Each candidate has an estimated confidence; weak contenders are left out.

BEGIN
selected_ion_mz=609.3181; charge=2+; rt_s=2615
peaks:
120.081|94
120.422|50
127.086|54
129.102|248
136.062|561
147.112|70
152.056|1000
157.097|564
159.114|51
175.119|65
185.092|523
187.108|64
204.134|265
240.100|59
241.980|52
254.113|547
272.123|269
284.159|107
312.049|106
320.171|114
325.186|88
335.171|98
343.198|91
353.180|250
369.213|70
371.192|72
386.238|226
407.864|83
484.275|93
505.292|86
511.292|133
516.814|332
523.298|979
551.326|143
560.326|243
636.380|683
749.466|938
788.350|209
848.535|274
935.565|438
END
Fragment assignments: y1-H2O (129.102); y1 (147.112); a2 (157.097); b2 (185.092); y2-NH3 (187.108); y2 (204.134); b3-H2O (254.113); b3 (272.123); int PSV (284.159); a4 (343.198); b4-H2O (353.180); b4 (371.192); y4-H3PO4 (386.238); b5 (484.275); y10-H3PO4^2+ (516.814); y5-H3PO4 (523.298); prec-H3PO4^2+ (560.326); y6-H3PO4 (636.380); y7-H3PO4 (749.466); y8-H3PO4 (848.535); y9-H3PO4 (935.565)
Proposed peptide: SPSVLIHS[Phospho]LGK, probability 0.99
Modified residues: phosphorylation on S8
Calculated mass: 1216.6217 Da
Error: -0.0 ppm
Matched intensity: 70%
Backbone bonds with an ion: 6 of 10
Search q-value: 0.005
From protein: Ankycorbin (RAI14, Q9P0K7)
Position in protein: 412-422
Organism: Homo sapiens
Termini: one end was not made by the enzyme
Order taken from the database: S1-P2, I6-L9

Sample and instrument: Origin (species): Homo sapiens. Sample conditions: material: cancer cell line. The peptides result from digestion with trypsin. Source instrument: Q Exactive Plus.